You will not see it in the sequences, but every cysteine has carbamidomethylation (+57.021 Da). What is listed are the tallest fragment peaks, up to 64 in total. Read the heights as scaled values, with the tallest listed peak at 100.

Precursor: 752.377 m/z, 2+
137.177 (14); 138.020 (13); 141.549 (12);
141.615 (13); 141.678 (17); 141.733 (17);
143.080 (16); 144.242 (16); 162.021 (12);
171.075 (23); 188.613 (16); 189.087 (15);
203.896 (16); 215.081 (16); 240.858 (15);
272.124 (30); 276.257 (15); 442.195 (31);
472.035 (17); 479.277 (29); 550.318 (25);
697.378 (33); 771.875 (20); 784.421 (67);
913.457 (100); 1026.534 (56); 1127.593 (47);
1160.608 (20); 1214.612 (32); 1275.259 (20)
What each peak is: 913.457: y8, 784.421: y7, 1026.534: y9, 1127.593: y10, 697.378: y6, 1214.612: y11, 272.124: b3-H2O, 479.277: y4, 550.318: y5, 171.075: b2-H2O, 143.080: int. AA, 189.087: b2
Suggested sequence: STTSTIESFAAQEK[Label:2H(4)] (near certain, 99%)
PTMs: a SILAC label on K14
Formula: C63H98[2H]4N16O26
Calculated monoisotopic mass: 1502.7402 Da
Share of listed intensity explained: 61%
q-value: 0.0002
Protein match: Luc7-like protein 3 (LUC7L3, O95232)
Residues: 174-187
Species: Homo sapiens
Neutral mass: 1502.739 Da
Order not shown by the fragments: S1-T2, A11-K14

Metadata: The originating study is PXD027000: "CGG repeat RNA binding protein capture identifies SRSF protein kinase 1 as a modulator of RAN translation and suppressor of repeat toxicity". Source organism: Homo sapiens. Triplex SILAC HEK293T, PP7-tagged RNA baits captured with PCP-3xFLAG on M2 FLAG beads; on-bead DTT reduction and trypsin digestion; 50 cm PepMap C18 nano-LC, 180 min gradient; Orbitrap Fusion. Peptides were generated by digestion with trypsin. Acquired on Orbitrap Fusion with HCD.